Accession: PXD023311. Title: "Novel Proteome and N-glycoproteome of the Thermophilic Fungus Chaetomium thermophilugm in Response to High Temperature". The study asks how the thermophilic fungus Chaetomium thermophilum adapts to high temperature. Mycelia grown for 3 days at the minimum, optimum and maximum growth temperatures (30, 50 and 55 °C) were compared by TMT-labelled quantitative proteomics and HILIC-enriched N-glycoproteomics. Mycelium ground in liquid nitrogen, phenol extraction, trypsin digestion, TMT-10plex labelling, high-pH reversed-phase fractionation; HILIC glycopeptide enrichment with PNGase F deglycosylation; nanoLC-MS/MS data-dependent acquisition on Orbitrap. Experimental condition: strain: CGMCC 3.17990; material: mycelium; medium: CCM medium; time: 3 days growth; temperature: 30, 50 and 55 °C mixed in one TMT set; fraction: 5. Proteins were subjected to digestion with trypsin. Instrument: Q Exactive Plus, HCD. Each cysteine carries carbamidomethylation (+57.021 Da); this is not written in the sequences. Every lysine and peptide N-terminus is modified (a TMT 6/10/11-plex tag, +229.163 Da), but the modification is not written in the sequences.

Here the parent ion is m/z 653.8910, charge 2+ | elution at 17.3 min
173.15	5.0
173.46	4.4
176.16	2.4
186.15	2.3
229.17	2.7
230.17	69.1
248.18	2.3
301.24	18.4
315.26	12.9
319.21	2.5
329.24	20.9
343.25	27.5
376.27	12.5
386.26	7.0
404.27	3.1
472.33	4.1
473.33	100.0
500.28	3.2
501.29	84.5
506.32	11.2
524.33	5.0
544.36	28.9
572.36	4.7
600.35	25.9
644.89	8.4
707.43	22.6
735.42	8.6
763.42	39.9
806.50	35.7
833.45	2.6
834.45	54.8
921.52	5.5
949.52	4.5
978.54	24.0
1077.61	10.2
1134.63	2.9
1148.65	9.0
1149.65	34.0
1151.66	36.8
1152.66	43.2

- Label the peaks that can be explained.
  376.27 is y1 +K | 473.33 is y2 +P | 544.36 is y3 +A | 707.43 is y4 +Y | 806.50 is y5 +V | 921.52 is y6 +D | 978.54 is y7 +G | 329.24 is b1 +V | 386.26 is b2 +G | 501.29 is b3 +D | 600.35 is b4 +V | 763.42 is b5 +Y | 834.45 is b6 +A | 301.24 is a1 | 572.36 is a4 | 735.42 is a5 | 644.89 is parent-H2O++ | 230.17 is intact tag

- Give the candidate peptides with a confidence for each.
  VGDVYAPK (almost certain, 99%)